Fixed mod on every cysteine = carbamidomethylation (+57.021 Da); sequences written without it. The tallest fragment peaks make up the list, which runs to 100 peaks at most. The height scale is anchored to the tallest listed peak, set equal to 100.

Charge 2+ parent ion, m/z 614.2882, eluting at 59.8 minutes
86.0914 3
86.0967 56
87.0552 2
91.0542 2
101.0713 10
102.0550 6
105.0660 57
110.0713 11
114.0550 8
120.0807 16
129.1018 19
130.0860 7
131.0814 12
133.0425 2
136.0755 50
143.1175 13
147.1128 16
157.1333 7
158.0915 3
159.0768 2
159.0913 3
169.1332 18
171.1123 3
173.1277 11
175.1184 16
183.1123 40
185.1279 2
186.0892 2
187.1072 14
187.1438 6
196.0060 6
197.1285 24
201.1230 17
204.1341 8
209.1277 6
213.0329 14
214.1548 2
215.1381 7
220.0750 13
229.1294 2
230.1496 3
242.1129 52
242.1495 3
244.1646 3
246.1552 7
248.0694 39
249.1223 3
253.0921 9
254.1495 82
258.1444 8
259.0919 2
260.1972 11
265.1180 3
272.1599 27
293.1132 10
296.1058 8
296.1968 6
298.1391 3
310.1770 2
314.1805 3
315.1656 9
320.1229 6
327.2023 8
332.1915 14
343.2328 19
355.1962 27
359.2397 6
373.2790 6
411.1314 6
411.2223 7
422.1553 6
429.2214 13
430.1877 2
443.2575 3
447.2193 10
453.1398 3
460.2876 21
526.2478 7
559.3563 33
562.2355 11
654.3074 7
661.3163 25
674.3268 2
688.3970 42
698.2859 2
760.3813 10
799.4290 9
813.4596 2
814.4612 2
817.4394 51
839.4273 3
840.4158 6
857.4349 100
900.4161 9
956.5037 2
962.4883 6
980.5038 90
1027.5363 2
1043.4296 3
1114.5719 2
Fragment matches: imm. L/I (86.10), imm. E (102.06), imm. C(cam) (133.04), imm. Y (136.08), y1-NH3 (158.09), y1 (175.12), a2 (220.08), y2-NH3 (229.13), y2 (246.16), b2 (248.07), y3 (359.24), b3 (411.13), int. YEE (422.16), y4-NH3 (443.26), int. CYE (453.14), y4 (460.29), y5 (559.36), y6 (688.40), y7-H2O (799.43), y7 (817.44), y8-H2O (962.49), y8 (980.50)
Peptide call: SCYEEVTLAR (0.99)
Elemental formula: C51H82N14O19S | Theoretical neutral mass: 1226.5601 Da | Precursor error: +1.4 ppm | Explained intensity: 34% | Cleavages seen: 8 of 9 | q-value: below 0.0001 | Source protein: Otopetrin-2 (MEDL_66828, A0A8S3VJZ8) | Taxon: Mytilus edulis | Observed mass: 1226.562 Da | Order not fixed by the main ion series: S1-C2
Probably mixed in: ISAVPVVDDQGK (2+), giving y1 (147.11), b2 (201.12), y2 (204.13), b3 (272.16), y3 (332.19), y4 (447.22), y6 (661.32), y7 (760.38), y8 (857.43), y9 (956.50), y10 (1027.54), y11 (1114.57)

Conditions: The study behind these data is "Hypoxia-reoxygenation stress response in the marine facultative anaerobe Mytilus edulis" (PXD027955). In terms of species, the sample is from Mytilus edulis. Sample conditions: material: digestive gland mitochondria; extract: phosphoprotein enrichment; treatment: hypoxia-reoxygenation (10 min anoxia, 15 min reoxygenation). Enzymatic digestion was performed using trypsin. Instrument: Q Exactive.